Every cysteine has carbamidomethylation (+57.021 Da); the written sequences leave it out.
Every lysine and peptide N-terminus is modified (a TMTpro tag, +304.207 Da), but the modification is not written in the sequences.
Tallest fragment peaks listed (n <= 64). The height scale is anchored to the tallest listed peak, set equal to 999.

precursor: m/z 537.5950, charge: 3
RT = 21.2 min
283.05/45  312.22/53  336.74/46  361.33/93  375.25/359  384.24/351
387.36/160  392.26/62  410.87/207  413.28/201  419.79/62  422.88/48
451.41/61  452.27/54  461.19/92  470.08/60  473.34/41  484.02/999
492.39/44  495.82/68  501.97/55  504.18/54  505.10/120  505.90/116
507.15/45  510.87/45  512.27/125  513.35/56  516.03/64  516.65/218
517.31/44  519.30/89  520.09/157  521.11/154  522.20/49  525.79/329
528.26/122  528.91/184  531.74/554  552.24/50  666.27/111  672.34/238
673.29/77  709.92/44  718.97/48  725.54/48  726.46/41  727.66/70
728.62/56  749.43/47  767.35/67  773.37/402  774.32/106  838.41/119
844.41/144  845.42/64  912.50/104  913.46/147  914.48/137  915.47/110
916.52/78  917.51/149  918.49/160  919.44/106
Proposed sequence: SCNTATCVTHR, very high
Mods: only the fixed ones
Calculated monoisotopic mass: 1609.7626 Da
Error: +0.4 ppm
Matched intensity: 42%
Bond coverage: 10 of 10
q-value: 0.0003
Order not shown by the fragments: none
Annotation:
531.74 p-H2O 3+
773.37 y6
384.24 b4 2+
672.34 y5
410.87 b5-H2O 2+
413.28 y3
387.36 y6 2+
844.41 y7
512.27 y4
838.41 b5
666.27 b3
774.32 y6 isotope
461.19 b6-H2O 2+
673.29 y5 isotope
767.35 b4
845.42 y7 isotope
392.26 b1
419.79 b5 2+
513.35 y4 isotope
312.22 y2
552.24 b2
422.88 y7 2+
718.97 b10 2+
749.43 b4-H2O
336.74 y5 2+
473.34 y8 2+

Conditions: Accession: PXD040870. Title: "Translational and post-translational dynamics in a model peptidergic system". Derived from Rattus norvegicus. Conditions of this sample: strain: Sprague Dawley; material: supraoptic nucleus (neuronal cell bodies); group: treatments mixed within TMT plex: control and 48 h water deprivation; fraction: 12. Proteins were proteolysed with trypsin. Setup: Orbitrap Fusion Lumos, CID. Low-resolution MS/MS; allow 0.5 m/z on fragment masses.